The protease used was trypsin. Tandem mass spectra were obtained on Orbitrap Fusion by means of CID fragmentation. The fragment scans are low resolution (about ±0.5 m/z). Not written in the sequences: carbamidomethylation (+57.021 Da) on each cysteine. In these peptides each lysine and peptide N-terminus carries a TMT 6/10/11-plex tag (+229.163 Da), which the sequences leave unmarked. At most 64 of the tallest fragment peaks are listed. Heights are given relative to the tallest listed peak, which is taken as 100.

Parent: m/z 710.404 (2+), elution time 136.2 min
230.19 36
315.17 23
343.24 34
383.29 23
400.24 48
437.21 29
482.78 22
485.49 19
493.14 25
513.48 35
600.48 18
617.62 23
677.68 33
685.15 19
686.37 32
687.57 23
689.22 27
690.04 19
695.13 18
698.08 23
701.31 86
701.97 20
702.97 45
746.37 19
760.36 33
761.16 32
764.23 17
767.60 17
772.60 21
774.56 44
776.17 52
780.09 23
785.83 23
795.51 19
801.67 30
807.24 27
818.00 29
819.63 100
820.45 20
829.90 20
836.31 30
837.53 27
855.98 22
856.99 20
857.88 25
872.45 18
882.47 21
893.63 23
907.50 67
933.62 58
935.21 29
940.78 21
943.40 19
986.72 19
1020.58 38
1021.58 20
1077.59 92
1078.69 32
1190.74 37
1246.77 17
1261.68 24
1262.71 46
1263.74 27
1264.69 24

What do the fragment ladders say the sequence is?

The precursor sits at m/z 710.404 with charge 2+, so the neutral mass is 1418.793 Da.

Here is the y series, read from the C-terminus and starting from water plus a proton (19.018):
y? 400.24: +381.22 = an open gap
y? 600.48: +200.24 = maybe A + E, or L/I + S, or T + V; order not shown
y? 760.36: +159.88 = C(+57.02)
y? 907.50: +147.14 = F
y? 1020.58: +113.08 = L/I
y? 1077.59: +57.01 = G
Gap between the last y ion and the whole peptide (MH+): 342.21 = L/I with the terminal +229.16

b ions in order from the N-terminus, measured from a proton (1.007):
b1 343.24: +342.23 = L/I with the terminal +229.16
b3 513.48: +170.24 = maybe A + V, or G + L/I; order not shown
b? 933.62: +420.14 = an open gap

The complement of y 600.48 lies 113.29 from b 933.62: L/I
The complement of y 400.24 lies 86.95 from b 933.62: S

Reading, N- to C-terminus: LGLFCLS[gap 381.22] (unresolved stretches are given as masses). I and L are not distinguished.

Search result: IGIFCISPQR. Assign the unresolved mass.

381.22: PQR, 381.212 by calculation
The peptide's calculated mass is 1418.791 Da.

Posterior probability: 99%
Fragment assignments: [(400.24, "y3"), (600.48, "y5"), (760.36, "y6"), (907.50, "y7"), (1020.58, "y8"), (1077.59, "y9"), (343.24, "b1"), (513.48, "b3"), (933.62, "b6"), (485.49, "a3"), (383.29, "y3-NH3 or b2-NH3"), (701.31, "prec-H2O++"), (1021.58, "y8 M+1"), (1078.69, "y9 M+1")]